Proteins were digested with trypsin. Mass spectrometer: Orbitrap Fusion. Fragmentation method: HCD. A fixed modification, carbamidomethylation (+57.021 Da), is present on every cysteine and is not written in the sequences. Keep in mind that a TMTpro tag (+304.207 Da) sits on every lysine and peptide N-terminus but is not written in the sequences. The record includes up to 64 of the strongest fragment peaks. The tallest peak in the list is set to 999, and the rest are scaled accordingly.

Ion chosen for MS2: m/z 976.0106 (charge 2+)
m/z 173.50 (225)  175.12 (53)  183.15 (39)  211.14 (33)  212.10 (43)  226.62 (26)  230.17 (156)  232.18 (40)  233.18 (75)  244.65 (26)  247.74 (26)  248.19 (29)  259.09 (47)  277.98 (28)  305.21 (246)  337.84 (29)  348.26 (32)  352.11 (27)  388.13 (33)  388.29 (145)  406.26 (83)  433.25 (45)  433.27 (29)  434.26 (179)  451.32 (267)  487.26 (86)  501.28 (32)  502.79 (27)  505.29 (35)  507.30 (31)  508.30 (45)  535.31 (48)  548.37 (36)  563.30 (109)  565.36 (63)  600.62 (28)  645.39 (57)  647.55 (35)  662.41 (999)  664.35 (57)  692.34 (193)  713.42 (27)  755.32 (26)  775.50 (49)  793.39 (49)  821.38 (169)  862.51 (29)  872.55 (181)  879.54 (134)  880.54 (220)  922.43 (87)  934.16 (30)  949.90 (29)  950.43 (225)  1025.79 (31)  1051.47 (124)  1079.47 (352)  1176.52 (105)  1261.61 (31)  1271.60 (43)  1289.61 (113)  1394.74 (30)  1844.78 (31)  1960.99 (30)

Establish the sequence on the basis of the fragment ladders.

The neutral mass of the precursor (m/z 976.0106, 2+) is 1950.007 Da.

The y ladder begins at 19.018 (water plus a proton) and is read from the C-terminus:
y1 451.32: +432.30 = K(+304.21)
y2 565.36: +114.04 = N
y3 662.41: +97.05 = P
y4 775.50: +113.09 = L/I
y5 872.55: +97.05 = P
From: last y ion; to: whole peptide (MH+); difference: 1078.46 = a stretch that the mass alone does not identify

b ladder, read from the N-terminal end, beginning with a proton (1.007):
b1 434.26: +433.25 = E with the terminal +304.21
b2 563.30: +129.04 = E
b3 692.34: +129.04 = E
b4 821.38: +129.04 = E
b5 950.43: +129.05 = E
b6 1079.47: +129.04 = E
b7 1176.52: +97.05 = P
b8 1289.61: +113.09 = L/I
Gap from the last b ion to MH+ - H2O: 643.39 = a stretch that the mass alone does not identify

The matching peptide is EEEEEEPLPNK; 1950.008 Da is its calculated mass. These steps cannot tell L from I.

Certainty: firm, 99%
Peak identities:
internal-PL-CO: 183.15
internal-PL: 211.14
internal-PN: 212.10
internal-EE: 259.09
cleaved tag: 305.21
internal-EEE: 388.13
a1: 406.26
b1: 434.26
y1: 451.32
a2: 535.31
b2: 563.30
y2: 565.36
y3-NH3: 645.39
y3: 662.41
a3: 664.35
b3: 692.34
y4: 775.50
a4: 793.39
b4: 821.38
y5: 872.55
a5: 922.43
b5: 950.43
a6: 1051.47
b6: 1079.47
b7: 1176.52
a8: 1261.61
b8-H2O: 1271.60
b8: 1289.61